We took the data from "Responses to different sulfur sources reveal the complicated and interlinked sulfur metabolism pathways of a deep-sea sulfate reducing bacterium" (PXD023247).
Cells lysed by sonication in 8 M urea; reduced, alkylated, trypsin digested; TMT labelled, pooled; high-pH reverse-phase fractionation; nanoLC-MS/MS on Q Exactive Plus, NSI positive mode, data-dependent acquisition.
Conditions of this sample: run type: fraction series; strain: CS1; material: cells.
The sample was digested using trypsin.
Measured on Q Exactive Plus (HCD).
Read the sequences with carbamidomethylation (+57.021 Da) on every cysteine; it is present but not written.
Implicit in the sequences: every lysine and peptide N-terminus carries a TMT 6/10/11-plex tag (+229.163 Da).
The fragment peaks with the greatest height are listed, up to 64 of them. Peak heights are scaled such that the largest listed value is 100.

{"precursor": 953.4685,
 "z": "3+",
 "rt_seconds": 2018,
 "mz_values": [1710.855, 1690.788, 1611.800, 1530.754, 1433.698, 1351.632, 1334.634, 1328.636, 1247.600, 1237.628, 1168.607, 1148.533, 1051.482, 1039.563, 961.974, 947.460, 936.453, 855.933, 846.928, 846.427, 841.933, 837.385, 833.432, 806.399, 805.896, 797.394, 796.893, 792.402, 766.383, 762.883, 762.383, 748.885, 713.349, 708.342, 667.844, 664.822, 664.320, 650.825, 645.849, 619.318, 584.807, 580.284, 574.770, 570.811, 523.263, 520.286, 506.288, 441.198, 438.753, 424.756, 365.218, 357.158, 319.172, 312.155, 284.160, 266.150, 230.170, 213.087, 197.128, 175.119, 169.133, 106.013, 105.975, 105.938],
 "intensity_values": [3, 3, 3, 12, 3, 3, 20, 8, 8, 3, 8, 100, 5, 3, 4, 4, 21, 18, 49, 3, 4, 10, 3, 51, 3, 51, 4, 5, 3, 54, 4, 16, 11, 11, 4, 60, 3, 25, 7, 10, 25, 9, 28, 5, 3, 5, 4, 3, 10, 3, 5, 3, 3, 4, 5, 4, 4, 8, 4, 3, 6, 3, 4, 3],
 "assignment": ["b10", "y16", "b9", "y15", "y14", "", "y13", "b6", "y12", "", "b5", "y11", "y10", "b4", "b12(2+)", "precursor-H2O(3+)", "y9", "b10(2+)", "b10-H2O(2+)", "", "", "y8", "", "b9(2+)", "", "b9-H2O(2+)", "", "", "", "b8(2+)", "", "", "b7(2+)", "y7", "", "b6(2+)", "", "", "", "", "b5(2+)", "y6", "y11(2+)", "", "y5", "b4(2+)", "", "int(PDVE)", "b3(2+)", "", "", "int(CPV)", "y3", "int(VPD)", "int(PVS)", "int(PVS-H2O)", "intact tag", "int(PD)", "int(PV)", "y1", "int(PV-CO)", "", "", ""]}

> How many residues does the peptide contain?
21 residues in total.

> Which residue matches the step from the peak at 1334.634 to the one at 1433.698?
Between the peaks lies a gap of 99.064, matching valine (V), for which the residue mass is 99.068.

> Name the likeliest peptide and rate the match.
KCEYECPVSVPDVEQGGFSGR, 0.99

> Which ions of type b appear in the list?
b3, b4, b5, b6, b7, b8, b9, b10 and b12.